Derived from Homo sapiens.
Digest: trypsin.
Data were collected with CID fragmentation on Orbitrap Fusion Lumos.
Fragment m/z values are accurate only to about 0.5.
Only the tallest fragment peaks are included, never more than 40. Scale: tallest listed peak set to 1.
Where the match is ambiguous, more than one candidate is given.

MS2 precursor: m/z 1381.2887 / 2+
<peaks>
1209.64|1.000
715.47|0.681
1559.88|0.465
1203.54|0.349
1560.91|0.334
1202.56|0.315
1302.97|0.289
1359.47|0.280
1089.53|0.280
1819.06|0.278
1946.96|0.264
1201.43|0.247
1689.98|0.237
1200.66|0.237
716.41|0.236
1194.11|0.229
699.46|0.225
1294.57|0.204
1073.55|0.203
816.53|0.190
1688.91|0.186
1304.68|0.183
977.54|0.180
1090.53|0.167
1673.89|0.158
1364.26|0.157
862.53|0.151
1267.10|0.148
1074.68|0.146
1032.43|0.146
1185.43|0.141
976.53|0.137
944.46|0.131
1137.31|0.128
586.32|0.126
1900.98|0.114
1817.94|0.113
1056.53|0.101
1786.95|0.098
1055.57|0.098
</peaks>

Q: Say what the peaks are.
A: 715.47: y4 | 816.53: y5 +T | 944.46: y6 +Q | 1073.55: y7 +E | 1202.56: y8 +E | 1559.88: y9 +K(tmt) | 1209.64: y16(2+) | 586.32: b3 +(tmt)-DQL | 699.46: b4 +I | 862.53: b5 +Y | 976.53: b6 +N | 1089.53: b7 +L | 1688.91: b10 +LK(tmt)E | 1817.94: b11 +E | 1055.57: y7-H2O | 1056.53: y7-NH3 | 716.41: y4 M+1 | 1074.68: y7 M+1 | 1090.53: b7 M+1 | 1560.91: y9 M+1 | 1689.98: b10 M+1

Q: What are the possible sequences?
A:
* (tmt)-DQLIYNLLK(tmt)EEQTPQNK(tmt) - firm